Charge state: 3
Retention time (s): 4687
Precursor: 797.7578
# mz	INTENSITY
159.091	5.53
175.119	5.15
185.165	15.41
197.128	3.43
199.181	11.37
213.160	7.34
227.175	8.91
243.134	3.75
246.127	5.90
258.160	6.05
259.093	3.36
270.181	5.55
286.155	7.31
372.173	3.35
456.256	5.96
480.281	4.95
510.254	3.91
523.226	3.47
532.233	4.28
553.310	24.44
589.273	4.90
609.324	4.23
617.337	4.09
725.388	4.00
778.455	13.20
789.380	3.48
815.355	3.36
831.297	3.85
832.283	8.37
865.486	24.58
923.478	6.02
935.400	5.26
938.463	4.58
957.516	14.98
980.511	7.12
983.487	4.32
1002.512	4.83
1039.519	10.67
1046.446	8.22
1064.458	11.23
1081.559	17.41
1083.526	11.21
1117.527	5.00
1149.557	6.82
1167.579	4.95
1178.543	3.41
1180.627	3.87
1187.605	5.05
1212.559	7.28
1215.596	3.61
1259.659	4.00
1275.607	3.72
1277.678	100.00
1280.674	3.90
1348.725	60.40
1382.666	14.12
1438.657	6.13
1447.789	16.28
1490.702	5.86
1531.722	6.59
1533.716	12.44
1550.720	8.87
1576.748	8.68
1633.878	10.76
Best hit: LLEESSVWVAPVTDSPKPPPSR (99%)
Chemical formula: C108H171N27O34
Intensity explained: 56%
Cleavages seen: 13 of 21
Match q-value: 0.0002
Precursor neutral mass: 2390.252 Da
Order taken from the database: E3-V7, P16-K17, P19-S21
Fragment annotation: [(159.091, "immonium W"), (175.119, "y1"), (197.128, "int(PV)"), (199.181, "a2"), (227.175, "b2"), (243.134, "int(LE)"), (258.160, "int(VW-28)"), (259.093, "int(EE)"), (286.155, "int(VW)"), (372.173, "int(LEE)"), (456.256, "y4"), (553.310, "y5"), (778.455, "y7"), (865.486, "y8"), (980.511, "y9"), (1081.559, "y10"), (1180.627, "y11"), (1259.659, "y12-18"), (1277.678, "y12"), (1348.725, "y13"), (1447.789, "y14"), (1633.878, "y15")]

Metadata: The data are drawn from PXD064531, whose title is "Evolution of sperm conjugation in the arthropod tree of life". Recorded for this sample: organism: Cuerna striata; material: spermatostyles (pooled from several males); extract: SDS-PAGE gel slice, in-gel tryptic digest; fraction: gel slice 3. Enzymatic digestion was performed using trypsin. What were the spectra measured on? Orbitrap Fusion Lumos.